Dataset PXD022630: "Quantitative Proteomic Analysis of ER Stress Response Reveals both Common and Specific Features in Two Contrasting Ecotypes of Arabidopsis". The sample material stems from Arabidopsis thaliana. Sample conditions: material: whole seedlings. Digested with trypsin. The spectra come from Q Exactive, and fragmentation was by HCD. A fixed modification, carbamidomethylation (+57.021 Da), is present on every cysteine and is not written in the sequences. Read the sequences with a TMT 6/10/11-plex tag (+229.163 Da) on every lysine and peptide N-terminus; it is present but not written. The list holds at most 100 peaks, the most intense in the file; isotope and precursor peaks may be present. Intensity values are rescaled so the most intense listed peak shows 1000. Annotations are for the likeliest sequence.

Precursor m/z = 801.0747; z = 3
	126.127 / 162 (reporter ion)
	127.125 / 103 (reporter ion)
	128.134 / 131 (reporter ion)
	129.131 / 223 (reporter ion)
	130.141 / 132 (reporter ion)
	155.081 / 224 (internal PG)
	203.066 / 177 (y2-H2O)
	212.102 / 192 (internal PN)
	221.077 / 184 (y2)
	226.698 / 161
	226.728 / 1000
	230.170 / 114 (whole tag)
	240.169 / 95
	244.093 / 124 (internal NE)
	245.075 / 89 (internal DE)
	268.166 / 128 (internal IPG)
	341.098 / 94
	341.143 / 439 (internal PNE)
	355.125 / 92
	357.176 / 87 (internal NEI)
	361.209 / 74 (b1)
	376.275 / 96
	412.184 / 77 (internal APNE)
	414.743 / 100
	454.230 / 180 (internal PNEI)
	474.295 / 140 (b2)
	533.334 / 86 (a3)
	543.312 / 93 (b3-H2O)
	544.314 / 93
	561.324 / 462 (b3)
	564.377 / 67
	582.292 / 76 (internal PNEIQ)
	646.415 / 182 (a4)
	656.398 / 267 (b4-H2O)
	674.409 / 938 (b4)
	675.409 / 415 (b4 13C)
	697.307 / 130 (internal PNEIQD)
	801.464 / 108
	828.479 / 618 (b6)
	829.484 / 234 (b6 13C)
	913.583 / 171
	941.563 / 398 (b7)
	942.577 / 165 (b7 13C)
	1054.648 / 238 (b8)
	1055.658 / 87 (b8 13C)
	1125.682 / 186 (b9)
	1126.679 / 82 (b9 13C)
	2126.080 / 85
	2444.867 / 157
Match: MLSIPGLIAPNEIQDEMVDS
Estimated confidence: 90%
Molecular formula: C101[13C]4H174N23[15N]O35S2
Error: -4.0 ppm
Share of listed intensity explained: 77%
Cleavages seen: 9 of 19
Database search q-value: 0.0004
Observed mass: 2400.202 Da
Order taken from the database: P5-G6, P10-V18, D19-S20